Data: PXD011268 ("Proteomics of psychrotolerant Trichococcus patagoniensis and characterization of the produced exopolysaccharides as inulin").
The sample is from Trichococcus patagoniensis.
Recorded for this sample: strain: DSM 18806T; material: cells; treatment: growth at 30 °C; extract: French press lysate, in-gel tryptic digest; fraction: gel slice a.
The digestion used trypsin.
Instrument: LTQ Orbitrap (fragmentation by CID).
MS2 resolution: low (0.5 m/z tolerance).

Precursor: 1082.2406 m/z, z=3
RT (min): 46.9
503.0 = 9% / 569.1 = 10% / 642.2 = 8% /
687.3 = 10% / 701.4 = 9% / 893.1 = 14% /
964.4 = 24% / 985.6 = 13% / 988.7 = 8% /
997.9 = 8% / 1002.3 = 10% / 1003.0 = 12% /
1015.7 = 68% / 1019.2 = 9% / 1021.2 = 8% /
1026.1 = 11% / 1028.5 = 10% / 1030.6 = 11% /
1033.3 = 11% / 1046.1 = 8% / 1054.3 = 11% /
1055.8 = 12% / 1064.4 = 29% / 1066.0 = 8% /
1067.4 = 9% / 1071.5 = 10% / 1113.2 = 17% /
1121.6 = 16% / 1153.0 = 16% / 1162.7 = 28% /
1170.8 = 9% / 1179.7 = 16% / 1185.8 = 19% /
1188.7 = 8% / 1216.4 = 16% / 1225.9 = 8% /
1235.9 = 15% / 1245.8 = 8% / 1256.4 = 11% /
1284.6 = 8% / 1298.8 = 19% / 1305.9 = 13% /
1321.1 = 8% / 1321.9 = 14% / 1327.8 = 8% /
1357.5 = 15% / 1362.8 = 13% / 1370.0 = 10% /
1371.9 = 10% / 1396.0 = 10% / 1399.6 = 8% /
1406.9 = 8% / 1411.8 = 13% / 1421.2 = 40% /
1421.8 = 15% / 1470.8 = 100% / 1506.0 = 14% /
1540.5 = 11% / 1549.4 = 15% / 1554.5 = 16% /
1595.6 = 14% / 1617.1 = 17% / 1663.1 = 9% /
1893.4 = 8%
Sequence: TIILPNNKNIFMAADQAAEVSDADVVVVASK selected as M+1
How sure: leaning, 75%
Also possible: TIILPNNKNIFMAADQ(+0.98)AAEVSDADVVVVASK [doubtful, 5%]
The 1 Da shift has two readings: isotope or deamidation.
Neutral mass: 3243.700 Da (M+1 peak)
Ion assignments (first sequence):
701.4	y7
893.1	b16^2+
964.4	b18^2+
985.6	y10-17
988.7	y20^2+
1002.3	y10
1028.5	b19^2+
1071.5	y11-18
1121.6	b10 or b21^2+
1188.7	y12
1321.9	b25^2+
1399.6	b12
1411.8	b27-18^2+
1421.2	b27^2+
1470.8	b13
1506.0	b29^2+
1540.5	b30-18^2+
1549.4	b30^2+